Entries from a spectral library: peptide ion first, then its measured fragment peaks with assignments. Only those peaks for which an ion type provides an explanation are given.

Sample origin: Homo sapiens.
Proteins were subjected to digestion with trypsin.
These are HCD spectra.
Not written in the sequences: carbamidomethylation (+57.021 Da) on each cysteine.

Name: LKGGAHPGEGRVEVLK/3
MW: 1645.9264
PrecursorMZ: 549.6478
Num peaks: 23
110.071 18 H immonium
129.102 100 y1-18
130.086 7 y1-17
147.112 11 y1
186.087 4 internal GGA
242.185 9 b2
260.195 2 y2
323.145 16 internal GGAH
511.952 23 y15^3
536.328 2 a6
542.311 17 y10^2
564.321 4 b6
610.837 2 y11^2
644.841 2 b13^2
646.361 4 y12^2
674.862 4 y13^2
694.374 10 b14^2
703.377 83 y14^2
750.911 5 b15^2
767.423 8 y15^2
767.927 9 y15^2 iso1
986.553 4 y9
1083.613 24 y10
Confidence in the match: 99%

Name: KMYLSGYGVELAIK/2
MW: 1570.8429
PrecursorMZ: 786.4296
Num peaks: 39
129.103 100 y1-18
130.086 14 y1-17
136.076 5 Y immonium
147.113 32 y1
242.133 5 b2-18
243.117 5 b2-17
249.160 5 internal YL-28
260.143 14 b2
260.197 30 y2
267.117 6 internal MY-28
277.154 3 internal YL
295.111 9 internal MY
331.234 21 y3
405.195 14 b3-18
406.186 4 b3-17
408.195 4 internal MYL
423.208 21 b3
444.319 27 y4
508.295 14 a4
536.292 26 b4
564.774 10 b10^2
573.362 10 y5
612.808 5 b11-17^2
621.312 4 b11^2
623.322 12 b5
729.445 23 y7
777.924 13 prec-17^2
843.402 3 b7
892.515 17 y8
949.537 44 y9
999.494 11 b9
1036.567 92 y10
1128.544 31 b10
1149.658 45 y11
1241.626 11 b11
1312.704 84 y12
1425.741 6 b13
1426.743 8 y13-17
1443.770 18 y13
Confidence in the match: 99%